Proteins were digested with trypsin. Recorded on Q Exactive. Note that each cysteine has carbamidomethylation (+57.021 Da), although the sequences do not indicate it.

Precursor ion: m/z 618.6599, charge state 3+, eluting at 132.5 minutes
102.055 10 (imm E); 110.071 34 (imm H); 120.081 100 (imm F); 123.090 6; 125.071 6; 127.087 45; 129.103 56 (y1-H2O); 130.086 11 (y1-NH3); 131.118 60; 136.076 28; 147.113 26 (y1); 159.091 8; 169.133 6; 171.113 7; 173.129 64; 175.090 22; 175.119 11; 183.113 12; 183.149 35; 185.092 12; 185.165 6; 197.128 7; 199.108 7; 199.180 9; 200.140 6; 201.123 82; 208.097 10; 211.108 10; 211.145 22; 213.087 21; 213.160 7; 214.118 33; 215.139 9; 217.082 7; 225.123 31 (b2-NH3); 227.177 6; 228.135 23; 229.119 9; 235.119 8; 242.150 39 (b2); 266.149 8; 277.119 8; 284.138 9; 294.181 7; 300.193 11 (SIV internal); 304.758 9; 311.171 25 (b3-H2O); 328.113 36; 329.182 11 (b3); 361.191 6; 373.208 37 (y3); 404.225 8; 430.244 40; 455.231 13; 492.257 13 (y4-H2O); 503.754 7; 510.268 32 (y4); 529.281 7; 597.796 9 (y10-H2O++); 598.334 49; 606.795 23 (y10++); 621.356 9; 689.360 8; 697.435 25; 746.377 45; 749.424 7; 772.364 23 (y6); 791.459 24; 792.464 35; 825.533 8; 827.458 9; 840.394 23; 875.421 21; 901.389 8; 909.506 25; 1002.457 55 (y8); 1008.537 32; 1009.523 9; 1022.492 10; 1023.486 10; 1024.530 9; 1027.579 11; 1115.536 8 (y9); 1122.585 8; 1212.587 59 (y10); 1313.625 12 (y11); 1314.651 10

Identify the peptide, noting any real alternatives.
LQSIVTPLTEFDHPEK 0.99

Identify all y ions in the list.
y1, y3, y4, y6, y8, y9, y10 and y11.

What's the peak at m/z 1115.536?
m/z 1115.536 = y9; the last 9 residues (LTEFDHPEK), charge 1+.